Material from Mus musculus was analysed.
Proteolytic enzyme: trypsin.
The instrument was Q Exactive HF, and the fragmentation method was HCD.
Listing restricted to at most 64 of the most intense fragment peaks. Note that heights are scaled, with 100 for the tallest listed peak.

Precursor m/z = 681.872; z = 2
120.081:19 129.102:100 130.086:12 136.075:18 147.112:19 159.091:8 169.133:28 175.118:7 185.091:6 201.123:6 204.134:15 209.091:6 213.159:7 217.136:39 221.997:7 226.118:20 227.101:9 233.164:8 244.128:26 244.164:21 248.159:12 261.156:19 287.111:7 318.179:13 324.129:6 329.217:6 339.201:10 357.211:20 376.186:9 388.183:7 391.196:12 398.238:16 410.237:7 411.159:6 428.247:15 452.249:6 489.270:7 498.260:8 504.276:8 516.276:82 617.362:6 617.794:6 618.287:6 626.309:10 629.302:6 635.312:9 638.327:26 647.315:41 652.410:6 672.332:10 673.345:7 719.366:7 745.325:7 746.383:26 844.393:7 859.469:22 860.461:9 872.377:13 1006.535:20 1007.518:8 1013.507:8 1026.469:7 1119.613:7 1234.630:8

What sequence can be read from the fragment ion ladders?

Precursor record: m/z 681.872 | charge 2+ | neutral mass 1361.729 Da.

y-ion ladder, read starting at the C-terminus, from H2O plus a proton (19.018):
y1 147.112: +128.094 = K
y2 204.134: +57.022 = G
y3 261.156: +57.022 = G
y4 318.179: +57.023 = G
y6 516.276: +198.097 = a gap, perhaps P + T
y7 647.315: +131.039 = M
y8 746.383: +99.068 = V
y9 859.469: +113.086 = L/I
y10 1006.535: +147.066 = F
y11 1119.613: +113.078 = L/I
y12 1234.630: +115.017 = D
Last y ion to whole peptide (MH+): 128.11 = K

b ions in order from the N-terminus, measured from a proton (1.007):
b2 244.128: +243.121 = a gap, perhaps D + K, or G + W, or R + S
b3 357.211: +113.083 = L/I
b4 504.276: +147.065 = F
b5 617.362: +113.086 = L/I

Partial sequence: KDLFLVM(198.097 Da)GGGK. Mass does not tell L from I, so L stands for either.

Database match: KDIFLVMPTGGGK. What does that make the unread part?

- PT: calculated 198.100, observed 198.097
Calculated mass 1361.738 Da; observed 1361.729 Da.

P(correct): 99%
Peak identities: y1-H2O at 129.102; y6 at 516.276; y7 at 647.315; b2 at 244.128; y8 at 746.383; y9 at 859.469; b2-H2O at 226.118; y10 at 1006.535; b3 at 357.211; immonium F at 120.081; y1 at 147.112; y3 at 261.156; y2 at 204.134; y4 at 318.179; y1-NH3 at 130.086; b3-H2O at 339.201; int DIF at 376.186; b2-NH3 at 227.101; b4 at 504.276; y6-H2O at 498.260; y12 at 1234.630; y11 at 1119.613; int LV at 213.159; int DIFL at 489.270; a3 at 329.217; b5 at 617.362; y7-H2O at 629.302